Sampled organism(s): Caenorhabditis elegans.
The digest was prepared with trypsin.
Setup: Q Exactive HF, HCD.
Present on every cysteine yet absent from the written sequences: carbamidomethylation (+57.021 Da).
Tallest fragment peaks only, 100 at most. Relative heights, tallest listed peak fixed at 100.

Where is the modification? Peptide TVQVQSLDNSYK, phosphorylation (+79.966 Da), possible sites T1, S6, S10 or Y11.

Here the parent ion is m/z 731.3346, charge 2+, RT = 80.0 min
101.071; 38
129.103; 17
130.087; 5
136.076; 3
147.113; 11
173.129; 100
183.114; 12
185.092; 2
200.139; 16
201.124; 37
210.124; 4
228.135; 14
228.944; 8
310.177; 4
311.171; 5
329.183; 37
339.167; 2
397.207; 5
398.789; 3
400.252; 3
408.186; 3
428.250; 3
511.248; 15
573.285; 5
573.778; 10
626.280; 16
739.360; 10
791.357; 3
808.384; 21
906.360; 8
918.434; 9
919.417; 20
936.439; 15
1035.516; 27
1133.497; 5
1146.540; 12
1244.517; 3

TVQVQS[Phospho]LDNSYK, modified at S6. The modification must be on S6, not on S10, to fit y4 at 511.248, y5 at 626.280 and y6 at 739.360. The fragment evidence, b2 at 201.124, b3 at 329.183 and y7 at 906.360, agrees with S6 but not with T1. The site that agrees with y4 at 511.248, y5 at 626.280 and y6 at 739.360 is S6 and not Y11.

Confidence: 99%
Identified fragments:
- y1, 147.113
- y2, 310.177
- y3, 397.207
- y4, 511.248
- y5, 626.280
- y6, 739.360
- y7, 906.360
- y9, 1133.497
- b2, 201.124
- b3, 329.183
- b4, 428.250
- y1-H2O, 129.103
- y1-NH3, 130.087
- y7-H3PO4, 808.384
- y8-H3PO4, 936.439
- y9-H3PO4, 1035.516
- y10-NH3, 1244.517
- b2-H2O, 183.114
- b3-H2O, 311.171
- a2, 173.129
- int VQ-CO, 200.139
- int VQ, 228.135
- immonium Q, 101.071
- immonium Y, 136.076